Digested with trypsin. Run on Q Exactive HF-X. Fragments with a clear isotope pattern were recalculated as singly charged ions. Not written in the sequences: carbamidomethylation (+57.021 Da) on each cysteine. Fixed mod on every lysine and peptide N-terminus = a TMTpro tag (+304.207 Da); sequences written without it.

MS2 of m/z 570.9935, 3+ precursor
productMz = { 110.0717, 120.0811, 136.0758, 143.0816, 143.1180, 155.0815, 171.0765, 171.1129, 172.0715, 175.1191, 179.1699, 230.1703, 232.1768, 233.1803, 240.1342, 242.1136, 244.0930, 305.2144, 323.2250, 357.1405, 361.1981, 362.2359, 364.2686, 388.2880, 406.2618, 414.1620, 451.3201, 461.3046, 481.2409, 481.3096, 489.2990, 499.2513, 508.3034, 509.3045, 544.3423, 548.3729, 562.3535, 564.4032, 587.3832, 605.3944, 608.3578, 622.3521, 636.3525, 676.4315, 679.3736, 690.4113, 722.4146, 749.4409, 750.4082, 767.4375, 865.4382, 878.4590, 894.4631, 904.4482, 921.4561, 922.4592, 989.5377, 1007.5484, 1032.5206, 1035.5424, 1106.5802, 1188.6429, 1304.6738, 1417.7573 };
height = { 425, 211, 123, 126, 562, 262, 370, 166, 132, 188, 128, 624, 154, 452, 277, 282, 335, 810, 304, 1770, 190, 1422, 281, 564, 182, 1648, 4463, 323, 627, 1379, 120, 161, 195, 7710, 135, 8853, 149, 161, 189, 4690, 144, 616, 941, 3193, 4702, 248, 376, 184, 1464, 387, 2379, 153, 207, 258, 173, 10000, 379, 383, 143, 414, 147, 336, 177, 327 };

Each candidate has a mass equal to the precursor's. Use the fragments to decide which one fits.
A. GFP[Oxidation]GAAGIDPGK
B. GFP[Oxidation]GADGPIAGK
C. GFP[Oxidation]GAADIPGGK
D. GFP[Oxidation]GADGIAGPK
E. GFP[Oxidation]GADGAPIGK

Select D (GFP[Oxidation]GADGIAGPK). Matched b and y ion counts: 9 for A, 8 for B, 6 for C, 13 for D and 8 for E.

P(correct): 90%
Interpreted peaks: 120.0811 is imm. F; 143.0816 is int(P[Oxidation]G-CO); 143.1180 is int(GI-CO); 155.0815 is int(GP); 171.0765 is int(P[Oxidation]G); 171.1129 is int(GI); 242.1136 is int(P[Oxidation]GA); 244.0930 is int(GAD); 305.2144 is tag ion; 357.1405 is int(P[Oxidation]GAD); 362.2359 is b1; 414.1620 is int(P[Oxidation]GADG); 451.3201 is y1; 481.3096 is a2; 509.3045 is b2; 548.3729 is y2; 587.3832 is y3-H2O; 605.3944 is y3; 622.3521 is b3; 676.4315 is y4; 679.3736 is b4; 722.4146 is a5; 750.4082 is b5; 865.4382 is b6; 894.4631 is a7; 904.4482 is b7-H2O; 922.4592 is b7; 1007.5484 is a8; 1035.5424 is b8; 1106.5802 is b9